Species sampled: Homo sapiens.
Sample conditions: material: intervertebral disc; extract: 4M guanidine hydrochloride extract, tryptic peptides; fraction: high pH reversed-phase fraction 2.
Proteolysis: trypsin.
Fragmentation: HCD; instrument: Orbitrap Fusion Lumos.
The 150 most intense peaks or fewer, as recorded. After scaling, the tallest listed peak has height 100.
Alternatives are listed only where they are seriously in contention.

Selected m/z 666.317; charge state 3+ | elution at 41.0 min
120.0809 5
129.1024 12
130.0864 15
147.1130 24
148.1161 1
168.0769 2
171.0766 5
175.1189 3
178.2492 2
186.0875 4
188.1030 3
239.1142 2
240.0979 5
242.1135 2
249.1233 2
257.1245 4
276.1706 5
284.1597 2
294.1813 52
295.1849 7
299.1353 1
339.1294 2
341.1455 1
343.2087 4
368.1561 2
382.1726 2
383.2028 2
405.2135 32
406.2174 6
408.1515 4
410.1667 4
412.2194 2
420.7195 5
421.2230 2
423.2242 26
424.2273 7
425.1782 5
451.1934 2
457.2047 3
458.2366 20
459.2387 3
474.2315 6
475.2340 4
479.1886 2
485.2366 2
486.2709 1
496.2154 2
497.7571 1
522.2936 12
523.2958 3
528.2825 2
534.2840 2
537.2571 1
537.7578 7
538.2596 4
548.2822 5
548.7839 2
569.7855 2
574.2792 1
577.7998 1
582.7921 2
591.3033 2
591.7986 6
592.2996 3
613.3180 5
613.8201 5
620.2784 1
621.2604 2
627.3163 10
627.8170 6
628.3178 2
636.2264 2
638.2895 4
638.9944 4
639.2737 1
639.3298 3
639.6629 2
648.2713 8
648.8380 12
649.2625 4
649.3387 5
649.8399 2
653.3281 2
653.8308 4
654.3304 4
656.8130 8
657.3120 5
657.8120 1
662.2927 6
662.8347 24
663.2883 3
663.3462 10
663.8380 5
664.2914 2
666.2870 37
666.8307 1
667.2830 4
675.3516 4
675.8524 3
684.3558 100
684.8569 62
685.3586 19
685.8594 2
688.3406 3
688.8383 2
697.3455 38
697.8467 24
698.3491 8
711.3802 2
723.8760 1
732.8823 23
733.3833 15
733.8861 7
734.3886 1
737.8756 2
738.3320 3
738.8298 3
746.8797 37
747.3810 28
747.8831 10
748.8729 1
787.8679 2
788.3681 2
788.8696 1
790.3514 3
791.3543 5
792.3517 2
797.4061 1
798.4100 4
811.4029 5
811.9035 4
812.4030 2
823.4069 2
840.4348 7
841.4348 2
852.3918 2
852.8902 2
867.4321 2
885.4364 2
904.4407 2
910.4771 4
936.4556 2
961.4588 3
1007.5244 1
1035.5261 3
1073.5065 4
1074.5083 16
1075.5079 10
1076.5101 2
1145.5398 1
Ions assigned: 120.0809 is immonium F, 129.1024 is y1-H2O, 130.0864 is y1-NH3, 147.1130 is y1, 148.1161 is y1 M+1, 276.1706 is y2-H2O, 294.1813 is y2, 295.1849 is y2 M+1, 343.2087 is b3, 383.2028 is int(PER), 405.2135 is y3-H2O, 406.2174 is y3-H2O M+1, 420.7195 is b7(2+), 421.2230 is b7(2+) M+1, 423.2242 is y3, 424.2273 is y3 M+1, 458.2366 is b4, 459.2387 is b4 M+1, 485.2366 is int(PGTSAA), 497.7571 is b9(2+), 522.2936 is y4, 523.2958 is y4 M+1, 548.2822 is b10(2+), 548.7839 is b10(2+) M+1, 582.7921 is b11-H2O(2+), 591.7986 is b11(2+), 592.2996 is b11(2+) M+1, 627.3163 is b12(2+), 627.8170 is b12(2+) M+1, 628.3178 is b12(2+) M+2, 653.8308 is b13-H2O(2+), 654.3304 is b13-H2O(2+) M+1, 662.8347 is b13(2+), 738.3320 is b14(2+), 738.8298 is b14(2+) M+1, 787.8679 is b15(2+), 788.3681 is b15(2+) M+1, 788.8696 is b15(2+) M+2, 823.4069 is b7-NH3, 840.4348 is b7, 841.4348 is b7 M+1, 852.3918 is b16(2+), 852.8902 is b16(2+) M+1
Likeliest peptide: SVRDPERPGTSAAC(+47.98)VEFK, probability 90%
Mods: trioxidation on C14
Molecular formula: C82H133N25O31S
Calculated mass: 1995.9320 Da
Share of listed intensity explained: 32%
Bond coverage: 12 of 17
Organism: Homo sapiens
Residues whose order the peaks leave open: S1-R3, P5-R7, P8-G9